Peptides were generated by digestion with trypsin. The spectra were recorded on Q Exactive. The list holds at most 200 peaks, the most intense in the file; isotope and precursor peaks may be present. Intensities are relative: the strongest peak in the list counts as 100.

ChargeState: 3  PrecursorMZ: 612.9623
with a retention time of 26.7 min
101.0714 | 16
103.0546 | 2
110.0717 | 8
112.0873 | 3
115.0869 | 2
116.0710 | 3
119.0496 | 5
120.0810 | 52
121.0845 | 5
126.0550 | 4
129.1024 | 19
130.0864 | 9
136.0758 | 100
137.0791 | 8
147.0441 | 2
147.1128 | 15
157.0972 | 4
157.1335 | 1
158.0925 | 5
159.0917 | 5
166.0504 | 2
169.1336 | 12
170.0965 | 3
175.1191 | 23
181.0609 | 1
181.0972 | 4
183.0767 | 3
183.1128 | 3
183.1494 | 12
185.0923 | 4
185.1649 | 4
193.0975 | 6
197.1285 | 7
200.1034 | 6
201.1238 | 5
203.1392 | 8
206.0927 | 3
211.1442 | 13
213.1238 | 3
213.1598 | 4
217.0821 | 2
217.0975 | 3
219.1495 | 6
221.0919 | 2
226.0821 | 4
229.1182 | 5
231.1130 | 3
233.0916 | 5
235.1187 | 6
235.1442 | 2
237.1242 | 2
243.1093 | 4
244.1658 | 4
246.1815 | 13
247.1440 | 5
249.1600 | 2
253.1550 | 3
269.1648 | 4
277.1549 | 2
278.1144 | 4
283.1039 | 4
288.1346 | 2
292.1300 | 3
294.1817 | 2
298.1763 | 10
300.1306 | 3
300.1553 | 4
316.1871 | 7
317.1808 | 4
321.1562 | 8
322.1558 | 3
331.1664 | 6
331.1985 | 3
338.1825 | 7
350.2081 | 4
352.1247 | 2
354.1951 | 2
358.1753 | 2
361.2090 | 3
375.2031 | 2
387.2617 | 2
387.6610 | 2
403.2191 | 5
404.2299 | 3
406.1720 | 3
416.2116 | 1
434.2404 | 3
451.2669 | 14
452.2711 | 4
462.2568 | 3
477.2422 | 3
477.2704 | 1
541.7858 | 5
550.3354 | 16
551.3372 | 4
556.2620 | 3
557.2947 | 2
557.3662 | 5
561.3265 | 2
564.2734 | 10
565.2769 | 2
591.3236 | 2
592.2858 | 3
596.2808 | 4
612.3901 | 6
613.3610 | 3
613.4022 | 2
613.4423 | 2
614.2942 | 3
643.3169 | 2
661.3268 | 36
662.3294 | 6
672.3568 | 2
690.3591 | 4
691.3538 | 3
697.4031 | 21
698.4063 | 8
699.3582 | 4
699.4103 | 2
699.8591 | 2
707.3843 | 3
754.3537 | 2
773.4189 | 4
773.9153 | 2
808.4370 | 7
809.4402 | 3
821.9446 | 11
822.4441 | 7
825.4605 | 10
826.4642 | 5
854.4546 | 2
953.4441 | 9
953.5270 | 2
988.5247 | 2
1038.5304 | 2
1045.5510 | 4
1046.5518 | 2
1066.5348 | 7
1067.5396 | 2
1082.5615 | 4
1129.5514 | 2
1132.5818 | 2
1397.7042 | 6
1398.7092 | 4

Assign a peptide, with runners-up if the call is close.
YNQGNQSGYQFVLYR
ID confidence: 0.99
Runners-up: nothing close

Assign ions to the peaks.
175.1191 (y1), 338.1825 (y2), 451.2669 (y3), 550.3354 (y4), 697.4031 (y5), 825.4605 (y6), 988.5247 (y7), 1045.5510 (y8), 1132.5818 (y9), 278.1144 (b2), 406.1720 (b3), 158.0925 (y1-NH3), 321.1562 (y2-NH3), 434.2404 (y3-NH3), 808.4370 (y6-NH3), 300.1306 (internal NQG), 375.2031 (internal QFV), 101.0714 (imm(Q)), 112.0873 (imm(R-NH3)), 120.0810 (imm(F)), 136.0758 (imm(Y)), 121.0845 (imm(F) iso1), 137.0791 (imm(Y) iso1), 452.2711 (y3 iso1), 551.3372 (y4 iso1), 698.4063 (y5 iso1), 699.4103 (y5 iso2), 809.4402 (y6-NH3 iso1), 826.4642 (y6 iso1), 1046.5518 (y8 iso1)
Further peaks fit a co-eluting peptide: VPPPRDLQFVEVTDVK (3+, m/z 613.67): 147.1128 (y1), 197.1285 (b2), 246.1815 (y2), 294.1817 (b3), 361.2090 (y3), 462.2568 (y4), 561.3265 (y5)